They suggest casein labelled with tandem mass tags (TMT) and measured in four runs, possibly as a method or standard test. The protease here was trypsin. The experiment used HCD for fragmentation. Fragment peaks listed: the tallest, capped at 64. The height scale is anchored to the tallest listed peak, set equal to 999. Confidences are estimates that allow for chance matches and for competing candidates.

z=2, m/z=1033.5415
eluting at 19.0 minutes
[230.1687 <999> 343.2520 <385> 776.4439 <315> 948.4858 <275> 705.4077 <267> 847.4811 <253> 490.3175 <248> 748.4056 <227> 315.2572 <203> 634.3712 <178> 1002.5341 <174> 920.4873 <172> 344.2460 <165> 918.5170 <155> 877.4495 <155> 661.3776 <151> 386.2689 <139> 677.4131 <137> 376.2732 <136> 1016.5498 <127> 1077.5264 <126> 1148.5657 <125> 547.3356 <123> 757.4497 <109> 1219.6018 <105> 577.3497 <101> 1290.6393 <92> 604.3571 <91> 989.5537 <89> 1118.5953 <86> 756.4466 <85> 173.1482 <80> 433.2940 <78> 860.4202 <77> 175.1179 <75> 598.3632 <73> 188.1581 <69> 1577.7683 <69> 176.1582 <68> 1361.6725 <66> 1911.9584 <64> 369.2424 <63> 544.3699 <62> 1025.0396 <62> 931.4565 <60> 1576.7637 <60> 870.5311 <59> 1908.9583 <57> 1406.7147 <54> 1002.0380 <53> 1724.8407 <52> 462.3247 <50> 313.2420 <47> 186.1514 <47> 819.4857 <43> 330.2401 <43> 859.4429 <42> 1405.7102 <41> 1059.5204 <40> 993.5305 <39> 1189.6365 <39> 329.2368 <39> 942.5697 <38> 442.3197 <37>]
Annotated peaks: y1+ 376.2732 | y2+ 433.2940 | y4+ 547.3356 | y5+ 604.3571 | y6+ 661.3776 | y7+ 748.4056 | y8+ 877.4495 | y9+ 948.4858 | y10+ 1077.5264 | y11+ 1148.5657 | y12+ 1219.6018 | y13+ 1290.6393 | y14+ 1361.6725 | b1+ 343.2520 | b2+ 490.3175 | b3+ 577.3497 | b4+ 634.3712 | b5+ 705.4077 | b6+ 776.4439 | b7+ 847.4811 | b8+ 918.5170 | b9+ 989.5537 | b10+ 1118.5953 | b11+ 1189.6365 | b13+ 1405.7102 | b16+ 1576.7637 | y8-H2O+ 859.4429 | y8-NH3+ 860.4202 | y9-NH3+ 931.4565 | y10-H2O+ 1059.5204 | a1+ 315.2572 | a2+ 462.3247 | a5+ 677.4131 | a7+ 819.4857 | whole tag 230.1687 | b13+ isotope 1406.7147 | b16+ isotope 1577.7683
Peptide: (+229.16)-LFSGAAAAAEAESGGGGGK(+229.16)
Assignment confidence: 99%
Elemental formula: C83[13C]8H146N22[15N]2O30; Calculated mass: 2065.0846 Da; Error: -7.8 ppm; Bonds covered: 18 of 18; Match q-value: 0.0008; Specificity: one end was not made by the enzyme